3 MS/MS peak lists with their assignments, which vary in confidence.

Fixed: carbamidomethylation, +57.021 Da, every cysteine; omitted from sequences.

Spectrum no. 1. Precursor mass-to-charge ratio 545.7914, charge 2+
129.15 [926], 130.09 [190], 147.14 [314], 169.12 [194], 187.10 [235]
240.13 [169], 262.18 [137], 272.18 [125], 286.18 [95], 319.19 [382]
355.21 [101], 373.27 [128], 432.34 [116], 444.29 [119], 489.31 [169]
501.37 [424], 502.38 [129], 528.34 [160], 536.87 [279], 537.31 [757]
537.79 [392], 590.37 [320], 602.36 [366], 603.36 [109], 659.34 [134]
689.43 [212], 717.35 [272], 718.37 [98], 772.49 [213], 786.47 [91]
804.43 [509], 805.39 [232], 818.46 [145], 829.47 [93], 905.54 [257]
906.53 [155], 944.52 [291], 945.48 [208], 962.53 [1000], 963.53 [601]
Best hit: KGSEVTGIGDK, probability 99%
Mods: none | Molecular formula: C45H79N13O18 | Theoretical neutral mass: 1089.5666 Da | Error: +1.5 ppm | From protein: Putative methylthioribose-1-phosphate isomerase (Nmar_0169, A9A1U4) | Residues: 287-297
Annotated peaks: 147.14 -> y_1+; 262.18 -> y_2+; 319.19 -> y_3+; 432.34 -> y_4+; 489.31 -> y_5+; 590.37 -> y_6+; 689.43 -> y_7+; 818.46 -> y_8+; 905.54 -> y_9+; 962.53 -> y_10+; 501.37 -> b_5+; 602.36 -> b_6+; 659.34 -> b_7+; 772.49 -> b_8+; 829.47 -> b_9+; 944.52 -> b_10+; 129.15 -> y_1-H2O+; 444.29 -> y_9-H2O++; 169.12 -> b_2-NH3+; 536.87 -> precursor-H2O++; 502.38 -> b_5+ 13C; 603.36 -> b_6+ 13C; 906.53 -> y_9+ 13C; 963.53 -> y_10+ 13C

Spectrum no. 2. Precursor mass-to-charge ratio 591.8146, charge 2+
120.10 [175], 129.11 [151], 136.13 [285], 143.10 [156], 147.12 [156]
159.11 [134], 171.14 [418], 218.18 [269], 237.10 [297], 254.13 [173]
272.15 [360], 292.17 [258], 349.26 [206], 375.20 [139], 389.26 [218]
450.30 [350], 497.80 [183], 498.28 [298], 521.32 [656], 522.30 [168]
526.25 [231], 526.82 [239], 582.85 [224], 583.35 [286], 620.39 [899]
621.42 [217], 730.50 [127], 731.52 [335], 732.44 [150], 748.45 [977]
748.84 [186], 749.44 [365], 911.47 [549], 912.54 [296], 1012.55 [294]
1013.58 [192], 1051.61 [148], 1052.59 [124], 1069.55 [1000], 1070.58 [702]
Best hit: IGTYQVATMAK, probability 99%
Mods: none | Molecular formula: C52H87N13O16S | Theoretical neutral mass: 1181.6114 Da | Error: +2.7 ppm | From protein: Putative methylthioribose-1-phosphate isomerase (Nmar_0169, A9A1U4) | Residues: 247-257
Annotated peaks: 147.12 -> y_1+; 218.18 -> y_2+; 349.26 -> y_3+; 450.30 -> y_4+; 521.32 -> y_5+; 620.39 -> y_6+; 748.45 -> y_7+; 375.20 -> y_7++; 911.47 -> y_8+; 1012.55 -> y_9+; 1069.55 -> y_10+; 171.14 -> b_2+; 272.15 -> b_3+; 129.11 -> y_1-H2O+; 730.50 -> y_7-H2O+; 497.80 -> y_9-H2O++; 1051.61 -> y_10-H2O+; 526.25 -> y_10-H2O++; 254.13 -> b_3-H2O+; 143.10 -> a_2+; 582.85 -> precursor-H2O++; 136.13 -> imm. Y; 522.30 -> y_5+ 13C; 621.42 -> y_6+ 13C; 912.54 -> y_8+ 13C; 1013.58 -> y_9+ 13C; 1052.59 -> y_10-H2O+ 13C; 1070.58 -> y_10+ 13C

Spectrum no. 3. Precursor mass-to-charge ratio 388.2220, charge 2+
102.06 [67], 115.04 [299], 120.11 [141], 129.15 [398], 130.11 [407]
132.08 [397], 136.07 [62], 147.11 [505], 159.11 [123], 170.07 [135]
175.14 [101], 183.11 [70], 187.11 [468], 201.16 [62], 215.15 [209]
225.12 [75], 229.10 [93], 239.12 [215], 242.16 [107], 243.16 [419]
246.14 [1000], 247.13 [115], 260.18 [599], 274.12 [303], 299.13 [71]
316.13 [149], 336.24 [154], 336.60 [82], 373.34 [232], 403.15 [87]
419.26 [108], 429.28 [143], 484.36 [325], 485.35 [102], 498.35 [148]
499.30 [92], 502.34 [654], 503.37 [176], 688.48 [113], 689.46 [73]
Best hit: ESGKQVK, probability 80% / DQTGKVK, probability 10%
The fragments do not clearly separate these candidates.
Annotated peaks, taking the likeliest candidate: 147.11 -> y_1+; 502.34 -> y_4+; 274.12 -> b_3+; 129.15 -> y_1-H2O+; 229.10 -> y_2-NH3+; 102.06 -> a_1+; 246.14 -> y_2+ or a_3+; 503.37 -> y_4+ 13C

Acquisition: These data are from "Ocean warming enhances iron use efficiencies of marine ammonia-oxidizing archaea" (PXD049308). Sampled organism(s): Nitrosopumilus maritimus SCM1. Sample details: strain: SCM1; material: whole cells; medium: trace metal clean medium with 1 mM ammonia. The peptides come from proteins digested with trypsin. MS instrument: Orbitrap Fusion. Low-resolution MS/MS; allow 0.5 m/z on fragment masses.